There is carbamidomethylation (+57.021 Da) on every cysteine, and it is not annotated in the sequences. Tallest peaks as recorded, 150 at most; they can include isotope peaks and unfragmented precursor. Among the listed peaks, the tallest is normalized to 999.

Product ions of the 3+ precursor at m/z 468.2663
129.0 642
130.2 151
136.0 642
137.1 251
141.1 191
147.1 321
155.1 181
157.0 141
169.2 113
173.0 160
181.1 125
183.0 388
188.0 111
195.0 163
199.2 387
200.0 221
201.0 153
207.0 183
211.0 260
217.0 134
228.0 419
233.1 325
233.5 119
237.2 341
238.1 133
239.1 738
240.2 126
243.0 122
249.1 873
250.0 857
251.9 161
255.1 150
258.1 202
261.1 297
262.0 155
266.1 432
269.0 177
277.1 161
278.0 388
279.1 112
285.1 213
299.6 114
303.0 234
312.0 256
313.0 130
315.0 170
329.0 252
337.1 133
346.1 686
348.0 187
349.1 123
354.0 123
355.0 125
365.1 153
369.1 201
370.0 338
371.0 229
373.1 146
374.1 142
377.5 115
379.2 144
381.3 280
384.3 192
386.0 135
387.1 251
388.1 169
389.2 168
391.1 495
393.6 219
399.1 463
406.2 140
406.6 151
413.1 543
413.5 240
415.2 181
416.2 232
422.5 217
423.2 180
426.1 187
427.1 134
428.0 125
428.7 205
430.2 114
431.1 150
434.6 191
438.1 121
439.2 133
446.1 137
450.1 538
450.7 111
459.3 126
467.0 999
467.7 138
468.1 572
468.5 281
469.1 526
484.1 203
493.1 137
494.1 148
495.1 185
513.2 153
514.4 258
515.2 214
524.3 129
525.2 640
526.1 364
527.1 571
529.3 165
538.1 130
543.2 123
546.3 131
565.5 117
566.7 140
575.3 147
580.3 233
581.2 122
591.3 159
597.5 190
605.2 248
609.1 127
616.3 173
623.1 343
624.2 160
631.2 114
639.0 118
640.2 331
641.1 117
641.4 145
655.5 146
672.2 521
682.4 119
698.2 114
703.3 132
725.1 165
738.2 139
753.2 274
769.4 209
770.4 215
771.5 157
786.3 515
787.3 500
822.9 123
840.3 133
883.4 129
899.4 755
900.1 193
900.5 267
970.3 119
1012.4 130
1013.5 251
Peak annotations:
147.1: y1 +K
525.2: y4 +HQI
672.2: y5 +F
786.3: y6 +N
393.6: y6++
899.4: y7 +L
450.1: y7++
228.0: b2 +LN
391.1: b3 +Y
129.0: y1-H2O
211.0: b2-NH3
373.1: b3-H2O
136.0: imm. Y
Proposed peptide: LNYLLNFHQIK
Match probability: 99%
Modified residues: none
Molecular formula: C67H103N17O16
Monoisotopic mass: 1401.7769 Da
Error: +0.1 ppm
Share of listed intensity explained: 17%
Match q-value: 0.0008
Organism: Trichodesmium erythraeum
Residues whose order the peaks leave open: L1-N2, H8-I10

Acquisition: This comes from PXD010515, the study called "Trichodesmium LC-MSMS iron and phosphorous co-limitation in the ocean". This sample is of Trichodesmium erythraeum IMS101 origin. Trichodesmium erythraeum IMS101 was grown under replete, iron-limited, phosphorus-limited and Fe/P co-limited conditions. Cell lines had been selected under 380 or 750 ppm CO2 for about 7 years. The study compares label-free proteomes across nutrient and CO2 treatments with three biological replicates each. Recorded for this sample: strain: IMS101. Enzymatic digestion was performed using trypsin. For these measurements the instrument was Orbitrap Fusion. The fragment scans are low resolution (about ±0.5 m/z).